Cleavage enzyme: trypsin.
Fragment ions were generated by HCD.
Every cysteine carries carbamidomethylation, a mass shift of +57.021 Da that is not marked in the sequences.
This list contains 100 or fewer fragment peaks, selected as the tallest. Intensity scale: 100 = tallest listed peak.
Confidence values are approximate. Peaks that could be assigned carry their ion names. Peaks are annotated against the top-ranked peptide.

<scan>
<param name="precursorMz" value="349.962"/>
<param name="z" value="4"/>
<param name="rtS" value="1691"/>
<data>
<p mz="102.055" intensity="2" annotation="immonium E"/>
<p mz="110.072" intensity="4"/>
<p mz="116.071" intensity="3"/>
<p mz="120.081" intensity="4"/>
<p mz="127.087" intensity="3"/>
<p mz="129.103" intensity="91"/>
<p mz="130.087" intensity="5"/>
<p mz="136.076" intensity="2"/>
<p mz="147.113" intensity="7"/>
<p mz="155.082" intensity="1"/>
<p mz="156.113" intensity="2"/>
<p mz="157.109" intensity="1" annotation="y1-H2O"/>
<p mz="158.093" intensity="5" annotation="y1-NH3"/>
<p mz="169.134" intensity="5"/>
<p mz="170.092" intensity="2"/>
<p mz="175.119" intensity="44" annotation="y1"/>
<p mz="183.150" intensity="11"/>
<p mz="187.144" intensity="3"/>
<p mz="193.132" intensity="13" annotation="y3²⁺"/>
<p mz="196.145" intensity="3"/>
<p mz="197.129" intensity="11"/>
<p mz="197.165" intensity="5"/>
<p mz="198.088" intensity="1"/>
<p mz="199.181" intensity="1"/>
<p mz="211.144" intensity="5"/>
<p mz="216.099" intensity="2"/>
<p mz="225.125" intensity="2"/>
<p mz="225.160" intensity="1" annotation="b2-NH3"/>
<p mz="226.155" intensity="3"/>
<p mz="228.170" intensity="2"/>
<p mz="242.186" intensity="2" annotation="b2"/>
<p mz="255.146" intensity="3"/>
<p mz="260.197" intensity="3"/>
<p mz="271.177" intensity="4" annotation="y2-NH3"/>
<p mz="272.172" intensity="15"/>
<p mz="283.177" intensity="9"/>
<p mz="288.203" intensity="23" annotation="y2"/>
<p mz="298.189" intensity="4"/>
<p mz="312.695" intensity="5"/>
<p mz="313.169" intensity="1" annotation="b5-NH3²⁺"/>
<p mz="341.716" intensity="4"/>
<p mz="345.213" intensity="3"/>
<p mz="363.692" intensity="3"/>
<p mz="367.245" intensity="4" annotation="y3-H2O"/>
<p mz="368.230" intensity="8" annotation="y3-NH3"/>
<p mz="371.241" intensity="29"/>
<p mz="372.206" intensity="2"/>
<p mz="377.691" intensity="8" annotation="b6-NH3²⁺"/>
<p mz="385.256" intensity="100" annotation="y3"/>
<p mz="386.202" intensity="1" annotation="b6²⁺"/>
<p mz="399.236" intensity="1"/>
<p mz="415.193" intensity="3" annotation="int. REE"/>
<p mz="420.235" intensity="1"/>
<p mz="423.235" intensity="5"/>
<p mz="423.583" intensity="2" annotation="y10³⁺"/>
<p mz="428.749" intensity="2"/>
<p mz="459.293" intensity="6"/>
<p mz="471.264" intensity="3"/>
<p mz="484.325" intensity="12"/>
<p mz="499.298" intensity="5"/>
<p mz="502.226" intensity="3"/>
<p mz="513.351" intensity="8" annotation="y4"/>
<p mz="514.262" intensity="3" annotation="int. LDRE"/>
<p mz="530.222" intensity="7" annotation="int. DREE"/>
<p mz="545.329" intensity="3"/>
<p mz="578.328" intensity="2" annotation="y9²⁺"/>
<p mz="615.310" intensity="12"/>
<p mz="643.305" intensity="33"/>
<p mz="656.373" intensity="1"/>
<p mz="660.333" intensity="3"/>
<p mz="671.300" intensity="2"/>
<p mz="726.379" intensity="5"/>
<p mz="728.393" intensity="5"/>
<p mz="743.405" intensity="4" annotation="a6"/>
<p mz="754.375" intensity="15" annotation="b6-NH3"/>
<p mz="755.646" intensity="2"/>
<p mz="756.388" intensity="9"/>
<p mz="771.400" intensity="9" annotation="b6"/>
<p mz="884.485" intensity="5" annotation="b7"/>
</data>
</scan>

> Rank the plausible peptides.
KLDREEIKPIR [99%]

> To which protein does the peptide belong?
Carnitine O-palmitoyltransferase 1, liver isoform (CPT1A, P50416, Homo sapiens), residues 285 to 295.

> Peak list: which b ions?
b2, b6 and b7.

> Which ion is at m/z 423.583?
The m/z 423.583 peak is y10³⁺, meaning the last 10 residues (LDREEIKPIR), charge 3+.

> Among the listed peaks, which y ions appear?
y1, y2, y3, y4, y9 and y10.